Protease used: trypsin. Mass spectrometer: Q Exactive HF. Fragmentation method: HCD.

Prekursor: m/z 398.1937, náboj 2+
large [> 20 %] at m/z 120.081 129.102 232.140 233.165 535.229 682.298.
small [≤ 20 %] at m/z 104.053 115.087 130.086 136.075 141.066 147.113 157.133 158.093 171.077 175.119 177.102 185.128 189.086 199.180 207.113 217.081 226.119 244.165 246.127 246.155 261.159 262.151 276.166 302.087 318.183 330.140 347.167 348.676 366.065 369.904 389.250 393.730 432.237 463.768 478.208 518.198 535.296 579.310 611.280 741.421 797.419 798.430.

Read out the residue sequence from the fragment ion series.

The precursor sits at m/z 398.1937 with charge 2+, so the neutral mass is 794.373 Da.

Reading the y ions from the C-terminus, with water plus a proton (19.018) as the start:
y1 175.119: +156.101 = R
y2 232.140: +57.021 = G
y3 347.167: +115.027 = D
y4 478.208: +131.041 = M
y5 535.229: +57.021 = G
y6 682.298: +147.069 = F
From: last y ion; to: whole peptide (MH+); difference: 113.08 = L/I

Here is the b series, read from the N-terminus and starting from a proton (1.007):
b2 261.159: +260.152 = a gap consistent with F + L/I
b3 318.183: +57.024 = G

The peptide matched here is IFGMDGR; its mass is calculated as 794.375 Da. The masses do not tell L from I, so that choice is not read from the ladders.

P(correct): 99%
Peak annotations: 535.229 y(5), 120.081 imm F, 682.298 y(6), 233.165 a(2), 232.140 y(2), 175.119 y(1), 261.159 b(2), 478.208 y(4), 158.093 y(1)-17, 347.167 y(3), 518.198 y(5)-17, 330.140 y(3)-17, 318.183 b(3), 104.053 imm M